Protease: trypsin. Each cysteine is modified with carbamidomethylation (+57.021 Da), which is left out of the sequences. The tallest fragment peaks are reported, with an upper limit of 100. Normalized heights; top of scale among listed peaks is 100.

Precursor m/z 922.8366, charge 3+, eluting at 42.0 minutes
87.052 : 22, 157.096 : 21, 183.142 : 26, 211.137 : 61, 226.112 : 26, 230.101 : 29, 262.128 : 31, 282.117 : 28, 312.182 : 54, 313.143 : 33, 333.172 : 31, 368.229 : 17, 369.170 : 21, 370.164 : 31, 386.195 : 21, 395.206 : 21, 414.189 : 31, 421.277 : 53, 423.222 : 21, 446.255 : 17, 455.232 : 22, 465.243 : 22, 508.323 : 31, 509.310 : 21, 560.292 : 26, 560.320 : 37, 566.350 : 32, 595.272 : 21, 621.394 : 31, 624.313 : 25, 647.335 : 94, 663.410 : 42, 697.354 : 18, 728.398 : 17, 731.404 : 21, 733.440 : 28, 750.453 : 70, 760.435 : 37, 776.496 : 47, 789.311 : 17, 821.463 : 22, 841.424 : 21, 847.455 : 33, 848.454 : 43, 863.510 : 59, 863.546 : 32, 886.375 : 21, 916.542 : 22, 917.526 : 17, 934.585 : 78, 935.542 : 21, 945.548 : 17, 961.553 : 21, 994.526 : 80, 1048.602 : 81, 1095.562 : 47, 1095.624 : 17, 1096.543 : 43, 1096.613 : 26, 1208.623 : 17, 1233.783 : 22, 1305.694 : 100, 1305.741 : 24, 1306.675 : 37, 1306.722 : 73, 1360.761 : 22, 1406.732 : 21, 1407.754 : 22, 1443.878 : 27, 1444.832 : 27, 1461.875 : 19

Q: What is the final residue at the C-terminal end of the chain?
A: Lysine (K)

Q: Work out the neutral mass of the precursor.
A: With 1.00728 as the proton mass, (m/z − 1.00728) × 3 = 2765.488 Da.

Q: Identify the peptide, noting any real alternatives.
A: SPPLLLEIANPSQTPITFSLSGGIADK
Conf.: very high, 99%

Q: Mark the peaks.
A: 333.172 y3, 446.255 y4, 560.292 y6, 647.335 y7, 760.435 y8, 847.455 y9, 994.526 y10, 1095.562 y11, 1208.623 y12, 1305.694 y13, 1406.732 y14, 508.323 b5, 621.394 b6, 750.453 b7, 863.510 b8, 934.585 b9, 1048.602 b10, 1360.761 b13, 916.542 b9-H2O, 157.096 a2, 421.277 PPLL internal, 566.350 PLLLE internal, 663.410 PPLLLE internal, 1306.675 y13 iso1, 1407.754 y14 iso1